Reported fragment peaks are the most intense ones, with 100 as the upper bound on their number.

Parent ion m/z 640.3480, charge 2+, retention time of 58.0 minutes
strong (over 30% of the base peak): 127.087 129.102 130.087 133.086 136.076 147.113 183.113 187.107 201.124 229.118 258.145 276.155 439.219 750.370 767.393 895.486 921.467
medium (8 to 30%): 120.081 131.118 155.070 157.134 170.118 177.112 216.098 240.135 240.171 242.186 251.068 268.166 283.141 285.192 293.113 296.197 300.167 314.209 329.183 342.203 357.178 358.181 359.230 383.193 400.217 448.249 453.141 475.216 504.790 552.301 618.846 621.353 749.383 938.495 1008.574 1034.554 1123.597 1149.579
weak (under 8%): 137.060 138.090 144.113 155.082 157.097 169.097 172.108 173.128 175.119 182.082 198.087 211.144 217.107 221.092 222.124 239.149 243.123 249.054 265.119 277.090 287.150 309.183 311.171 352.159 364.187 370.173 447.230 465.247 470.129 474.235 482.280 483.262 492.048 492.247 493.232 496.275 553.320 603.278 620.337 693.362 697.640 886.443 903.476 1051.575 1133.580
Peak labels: y1 +K 147.113, y2 +E 276.155, y3 +Y 439.219, y4 +L 552.301, y6 +QS 767.393, y7 +K[+43.0058] 938.495, y8 +I 1051.575, b2 +LD 229.118, b3 +I 342.203, b9 1133.580, y1-H2O 129.102, y1-NH3 130.087, y2-H2O 258.145, y6-H2O 749.383, y6-NH3 750.370, y7-NH3 921.467, y8-NH3 1034.554, y9-NH3 1149.579, b4-NH3 496.275, a2 201.124, a3 314.209, internal-QS-H2O 198.087, internal-QS 216.098, internal-YE-CO 265.119, internal-IK[+43.0058] 285.192, internal-YE 293.113, internal-K[+43.0058]Q 300.167, internal-QSL-H2O 311.171, internal-QSL 329.183, internal-SLY 364.187, internal-DIK[+43.0058] 400.217, internal-QSLY 492.247, internal-SLYE 493.232, Y immonium 136.076
Best candidate: LDIK[+43.0058]QSLYEK (85%); alternatively [+43.0058]-LDIKQSLYEK (5%)
Too few site-determining ions to place the modification firmly.
Modifications: carbamylation on K4
Chemical formula: C57H94N14O19
Error: -0.4 ppm
Matched intensity: 61%
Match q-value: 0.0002
Precursor neutral mass: 1278.681 Da
Residues whose order the peaks leave open: L1-D2, Q5-S6

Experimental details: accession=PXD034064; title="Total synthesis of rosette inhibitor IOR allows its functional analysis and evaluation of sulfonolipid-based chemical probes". The peptides result from digestion with trypsin.